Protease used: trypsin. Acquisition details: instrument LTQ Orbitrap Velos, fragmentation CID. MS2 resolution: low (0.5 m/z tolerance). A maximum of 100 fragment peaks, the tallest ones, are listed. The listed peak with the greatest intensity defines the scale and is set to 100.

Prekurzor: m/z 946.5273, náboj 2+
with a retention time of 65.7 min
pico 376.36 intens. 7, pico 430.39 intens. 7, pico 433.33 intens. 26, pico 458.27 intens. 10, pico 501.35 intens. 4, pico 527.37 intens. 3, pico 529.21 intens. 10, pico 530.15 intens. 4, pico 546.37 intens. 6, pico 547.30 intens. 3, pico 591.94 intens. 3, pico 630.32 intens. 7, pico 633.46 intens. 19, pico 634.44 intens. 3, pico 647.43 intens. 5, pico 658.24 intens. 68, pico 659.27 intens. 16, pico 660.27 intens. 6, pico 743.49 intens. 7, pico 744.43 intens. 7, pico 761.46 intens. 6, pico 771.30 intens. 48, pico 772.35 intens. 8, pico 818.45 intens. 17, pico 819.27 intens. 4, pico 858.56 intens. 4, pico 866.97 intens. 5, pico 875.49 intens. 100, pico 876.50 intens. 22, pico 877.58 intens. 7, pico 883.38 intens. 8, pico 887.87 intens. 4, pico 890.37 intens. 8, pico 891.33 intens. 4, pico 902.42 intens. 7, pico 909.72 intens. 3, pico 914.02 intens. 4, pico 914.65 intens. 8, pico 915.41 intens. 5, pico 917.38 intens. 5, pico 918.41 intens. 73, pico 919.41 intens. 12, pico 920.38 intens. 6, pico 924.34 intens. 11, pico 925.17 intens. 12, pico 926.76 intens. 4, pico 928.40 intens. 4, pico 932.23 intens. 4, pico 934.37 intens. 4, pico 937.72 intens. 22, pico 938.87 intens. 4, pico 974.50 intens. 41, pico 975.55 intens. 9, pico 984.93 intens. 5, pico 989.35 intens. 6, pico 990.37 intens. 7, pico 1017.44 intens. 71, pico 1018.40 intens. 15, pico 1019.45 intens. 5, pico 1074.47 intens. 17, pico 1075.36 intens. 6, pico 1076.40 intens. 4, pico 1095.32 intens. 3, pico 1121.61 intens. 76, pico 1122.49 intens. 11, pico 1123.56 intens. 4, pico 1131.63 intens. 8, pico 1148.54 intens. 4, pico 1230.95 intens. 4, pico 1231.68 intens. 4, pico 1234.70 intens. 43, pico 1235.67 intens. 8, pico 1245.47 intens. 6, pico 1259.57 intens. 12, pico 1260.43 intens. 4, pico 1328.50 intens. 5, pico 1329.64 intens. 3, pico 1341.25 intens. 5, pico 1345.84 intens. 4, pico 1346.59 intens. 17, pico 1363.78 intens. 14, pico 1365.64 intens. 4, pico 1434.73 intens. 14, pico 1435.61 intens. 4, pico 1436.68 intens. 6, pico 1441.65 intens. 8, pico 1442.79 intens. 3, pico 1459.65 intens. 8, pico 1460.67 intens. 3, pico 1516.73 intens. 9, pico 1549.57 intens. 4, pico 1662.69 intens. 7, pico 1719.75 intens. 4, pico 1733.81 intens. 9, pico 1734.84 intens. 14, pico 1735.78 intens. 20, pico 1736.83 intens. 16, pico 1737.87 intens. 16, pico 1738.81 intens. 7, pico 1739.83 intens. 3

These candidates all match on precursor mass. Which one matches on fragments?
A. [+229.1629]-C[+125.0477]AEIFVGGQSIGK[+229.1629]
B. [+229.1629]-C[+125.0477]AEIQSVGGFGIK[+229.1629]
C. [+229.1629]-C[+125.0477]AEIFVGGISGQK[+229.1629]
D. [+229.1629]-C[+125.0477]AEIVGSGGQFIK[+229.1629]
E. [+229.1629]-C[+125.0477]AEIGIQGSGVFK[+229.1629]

Option: A; peptide: [+229.1629]-C[+125.0477]AEIFVGGQSIGK[+229.1629].

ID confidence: 99%
Annotated peaks:
y(1) 376.36
y(2) 433.33
b(1) 458.27
a(2) 501.35
b(2) 529.21
b(2) 13C 530.15
y(3) 546.37
y(3) 13C 547.30
a(3) 630.32
y(4) 633.46
y(4) 13C 634.44
b(3) 658.24
b(3) 13C 659.27
y(5) 761.46
b(4) 771.30
b(4) 13C 772.35
y(6) 818.45
y(6) 13C 819.27
y(7) 875.49
y(7) 13C 876.50
a(5) 890.37
b(5) 918.41
b(5) 13C 919.41
parent-H2O(2+) 937.72
y(8) 974.50
y(8) 13C 975.55
b(6) 1017.44
b(6) 13C 1018.40
b(7) 1074.47
b(7) 13C 1075.36
y(9) 1121.61
y(9) 13C 1122.49
b(8) 1131.63
y(10) 1234.70
y(10) 13C 1235.67
b(9) 1259.57
b(9) 13C 1260.43
b(10)-H2O 1328.50
b(10) 1346.59
y(11) 1363.78
y(12) 1434.73
y(12) 13C 1435.61
b(11)-H2O 1441.65
b(11) 1459.65
b(11) 13C 1460.67
b(12) 1516.73